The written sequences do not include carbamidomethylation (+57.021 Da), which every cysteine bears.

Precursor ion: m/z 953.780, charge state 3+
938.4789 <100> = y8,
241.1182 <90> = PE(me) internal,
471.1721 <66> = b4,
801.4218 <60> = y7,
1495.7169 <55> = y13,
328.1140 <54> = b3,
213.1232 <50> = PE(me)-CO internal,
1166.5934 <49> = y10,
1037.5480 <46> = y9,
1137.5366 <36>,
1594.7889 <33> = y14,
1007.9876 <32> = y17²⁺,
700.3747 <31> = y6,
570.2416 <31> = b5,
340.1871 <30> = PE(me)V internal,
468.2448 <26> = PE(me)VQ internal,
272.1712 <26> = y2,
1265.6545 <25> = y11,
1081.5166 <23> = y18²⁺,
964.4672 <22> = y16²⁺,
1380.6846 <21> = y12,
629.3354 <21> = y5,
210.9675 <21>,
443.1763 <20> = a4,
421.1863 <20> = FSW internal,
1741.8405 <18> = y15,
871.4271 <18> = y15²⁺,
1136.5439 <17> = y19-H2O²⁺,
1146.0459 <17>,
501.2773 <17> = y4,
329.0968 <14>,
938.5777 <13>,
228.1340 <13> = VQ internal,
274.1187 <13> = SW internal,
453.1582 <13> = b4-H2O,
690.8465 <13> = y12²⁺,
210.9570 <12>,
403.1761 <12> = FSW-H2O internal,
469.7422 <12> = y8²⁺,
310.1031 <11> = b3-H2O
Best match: DDPE(me)VQFSWFVDDVEVHTAQTQPR
Probability correct: 85%
Also possible: other (prob. 15%)
Modifications: methylation on E4
Calculated monoisotopic mass: 2858.3148 Da
Precursor neutral mass: 2858.318 Da

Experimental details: Species: Homo sapiens. The enzyme used for digestion was trypsin. The mass spectrometer used was Q Exactive HF, with HCD as the fragmentation method.